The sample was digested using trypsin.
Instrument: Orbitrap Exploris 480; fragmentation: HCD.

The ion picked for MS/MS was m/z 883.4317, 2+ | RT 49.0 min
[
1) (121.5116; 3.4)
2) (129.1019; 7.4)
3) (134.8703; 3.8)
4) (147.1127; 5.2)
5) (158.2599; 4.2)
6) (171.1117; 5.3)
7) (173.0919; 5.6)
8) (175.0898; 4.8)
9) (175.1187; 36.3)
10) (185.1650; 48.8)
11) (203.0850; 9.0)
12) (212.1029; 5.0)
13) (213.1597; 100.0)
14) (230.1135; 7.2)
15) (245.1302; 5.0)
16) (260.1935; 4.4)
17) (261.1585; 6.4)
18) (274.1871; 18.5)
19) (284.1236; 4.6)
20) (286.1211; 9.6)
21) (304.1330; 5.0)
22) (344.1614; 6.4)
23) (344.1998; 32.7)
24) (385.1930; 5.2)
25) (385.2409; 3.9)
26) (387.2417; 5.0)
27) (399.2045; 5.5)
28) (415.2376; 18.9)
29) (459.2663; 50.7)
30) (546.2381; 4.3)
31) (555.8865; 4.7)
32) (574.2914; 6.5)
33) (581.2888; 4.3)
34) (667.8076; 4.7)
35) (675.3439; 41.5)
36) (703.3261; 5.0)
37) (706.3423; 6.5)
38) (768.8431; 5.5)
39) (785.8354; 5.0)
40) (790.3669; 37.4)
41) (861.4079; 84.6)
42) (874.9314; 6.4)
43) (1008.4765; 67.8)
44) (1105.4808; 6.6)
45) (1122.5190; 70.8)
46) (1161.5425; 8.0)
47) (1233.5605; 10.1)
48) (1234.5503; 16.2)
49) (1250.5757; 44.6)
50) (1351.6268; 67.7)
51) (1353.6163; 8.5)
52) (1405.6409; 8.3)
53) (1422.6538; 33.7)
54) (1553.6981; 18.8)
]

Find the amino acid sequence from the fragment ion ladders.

Taking the precursor at m/z 883.4317 with its charge of 2+, we get a neutral mass of 1764.849 Da.

From the C-terminus, the y series, with water plus one proton (19.018) as its origin:
y1 175.1187: +156.1009 = R
y2 274.1871: +99.0684 = V
y4 459.2663: +185.0792 = a gap (could be A + N, or G + Q, in either order)
y5 574.2914: +115.0251 = D
y6 675.3439: +101.0525 = T
y7 790.3669: +115.0230 = D
y8 861.4079: +71.0410 = A
y9 1008.4765: +147.0686 = F
y10 1122.5190: +114.0425 = N
y11 1250.5757: +128.0567 = Q
y12 1351.6268: +101.0511 = T
y13 1422.6538: +71.0270 = A
y14 1553.6981: +131.0443 = M
Last y -> MH+ (whole peptide): 212.16 = a gap (could be L/I + V, in either order)

b series, read from the N-terminus, beginning at a proton (1.007):
b2 213.1597: +212.1524 = a gap (could be L/I + V, in either order)
b3 344.1998: +131.0401 = M
b4 415.2376: +71.0378 = A

These singly charged ions give only part of the sequence: [212.1524 Da]MATQNFADTD[185.0792 Da]VR.

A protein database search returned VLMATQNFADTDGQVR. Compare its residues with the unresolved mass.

- VL: calculated 212.152, observed 212.1524
- GQ: calculated 185.080, observed 185.0792
Total: 1764.846 Da calculated, 1764.849 Da from the precursor.

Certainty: 0.99
Assignments:
y(1)+ 175.1187
y(2)+ 274.1871
y(4)+ 459.2663
y(5)+ 574.2914
y(6)+ 675.3439
y(7)+ 790.3669
y(8)+ 861.4079
y(9)+ 1008.4765
y(10)+ 1122.5190
y(11)+ 1250.5757
y(12)+ 1351.6268
y(13)+ 1422.6538
y(14)+ 1553.6981
b(2)+ 213.1597
b(3)+ 344.1998
b(4)+ 415.2376
y(10)-NH3+ 1105.4808
y(11)-NH3+ 1233.5605
y(12)-NH3++ 667.8076
y(13)-NH3+ 1405.6409
y(13)-NH3++ 703.3261
y(14)-NH3++ 768.8431
a(2)+ 185.1650
a(4)+ 387.2417
internal AT 173.0919
internal MA-CO 175.0898
internal MA 203.0850
internal TQ-H2O 212.1029
internal TQ 230.1135
internal LM 245.1302
internal MAT-H2O 286.1211
internal MAT 304.1330